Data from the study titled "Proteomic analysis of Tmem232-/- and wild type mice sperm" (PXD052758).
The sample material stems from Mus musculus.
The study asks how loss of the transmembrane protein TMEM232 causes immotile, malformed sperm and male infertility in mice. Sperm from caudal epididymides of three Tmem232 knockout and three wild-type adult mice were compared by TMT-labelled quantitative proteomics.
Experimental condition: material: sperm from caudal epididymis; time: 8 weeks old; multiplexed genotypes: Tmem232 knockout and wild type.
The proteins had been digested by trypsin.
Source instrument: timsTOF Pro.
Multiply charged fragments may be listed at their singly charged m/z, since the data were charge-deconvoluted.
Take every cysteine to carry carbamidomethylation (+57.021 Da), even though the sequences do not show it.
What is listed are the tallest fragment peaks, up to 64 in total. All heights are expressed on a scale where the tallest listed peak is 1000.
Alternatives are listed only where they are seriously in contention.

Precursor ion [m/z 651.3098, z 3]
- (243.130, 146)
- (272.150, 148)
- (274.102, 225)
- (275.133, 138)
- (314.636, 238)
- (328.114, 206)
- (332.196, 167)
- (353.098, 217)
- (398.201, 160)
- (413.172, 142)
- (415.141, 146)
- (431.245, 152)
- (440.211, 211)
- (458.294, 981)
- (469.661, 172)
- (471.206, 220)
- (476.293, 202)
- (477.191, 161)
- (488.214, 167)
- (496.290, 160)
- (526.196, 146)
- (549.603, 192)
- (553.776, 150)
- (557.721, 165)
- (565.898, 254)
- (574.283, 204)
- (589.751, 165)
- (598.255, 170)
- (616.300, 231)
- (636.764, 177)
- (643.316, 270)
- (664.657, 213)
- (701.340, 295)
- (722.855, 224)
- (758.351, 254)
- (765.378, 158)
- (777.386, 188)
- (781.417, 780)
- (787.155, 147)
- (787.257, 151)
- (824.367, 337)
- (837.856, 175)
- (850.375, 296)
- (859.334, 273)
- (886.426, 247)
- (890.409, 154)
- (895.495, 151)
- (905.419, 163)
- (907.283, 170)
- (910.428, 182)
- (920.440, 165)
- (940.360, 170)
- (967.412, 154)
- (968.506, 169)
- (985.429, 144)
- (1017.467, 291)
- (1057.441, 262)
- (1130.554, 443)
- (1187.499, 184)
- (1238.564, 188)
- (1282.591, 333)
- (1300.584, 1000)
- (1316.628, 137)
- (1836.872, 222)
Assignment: NTEYKGEYWADHPTIK
Confidence in the match: fairly confident, 90%
Also possible: n/a
PTMs: none
Molecular formula: C89H126N22O28
Precursor error: -1.9 ppm
From protein: Probable E3 ubiquitin-protein ligase HERC4 (Herc4, Q6PAV2)
Location: 955-970
Precursor neutral mass: 1950.908 Da
Explained peaks:
m/z 458.294: y4
m/z 781.417: y7
m/z 1130.554: y9
m/z 1316.628: y11
m/z 722.855: y12^2
m/z 985.429: b8
m/z 910.428: y15-H2O^2
m/z 328.114: b3-NH3
m/z 967.412: b8-H2O
m/z 837.856: b14-H2O^2